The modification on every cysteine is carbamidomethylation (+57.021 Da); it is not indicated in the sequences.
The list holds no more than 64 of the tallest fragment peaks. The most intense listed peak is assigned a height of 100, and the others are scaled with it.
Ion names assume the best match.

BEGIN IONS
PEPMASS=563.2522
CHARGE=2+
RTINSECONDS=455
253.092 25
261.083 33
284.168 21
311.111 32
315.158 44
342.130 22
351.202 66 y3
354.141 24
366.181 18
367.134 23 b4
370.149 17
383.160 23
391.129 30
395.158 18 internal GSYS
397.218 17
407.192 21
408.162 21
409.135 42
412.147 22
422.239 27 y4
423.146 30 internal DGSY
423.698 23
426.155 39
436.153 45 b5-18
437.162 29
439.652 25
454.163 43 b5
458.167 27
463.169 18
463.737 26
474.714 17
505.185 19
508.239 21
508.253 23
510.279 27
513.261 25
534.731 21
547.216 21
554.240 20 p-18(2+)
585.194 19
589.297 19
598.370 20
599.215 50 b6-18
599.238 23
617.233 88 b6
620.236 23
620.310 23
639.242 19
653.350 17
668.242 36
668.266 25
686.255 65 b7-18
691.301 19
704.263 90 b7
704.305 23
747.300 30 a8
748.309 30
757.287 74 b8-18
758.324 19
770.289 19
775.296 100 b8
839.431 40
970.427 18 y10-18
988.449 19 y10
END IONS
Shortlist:
- HGDGSYSAFGK (99%)
Mods: none
Calculated monoisotopic mass: 1124.4887 Da
Explained intensity: 41%
Cleavages seen: 6 of 10
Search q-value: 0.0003
Protein match: Alpha-2-macroglobulin (LOC106580937, A0ABM3DLD8)

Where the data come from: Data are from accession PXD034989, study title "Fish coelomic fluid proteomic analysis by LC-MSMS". Digestion: trypsin. The instrument used was timsTOF Pro.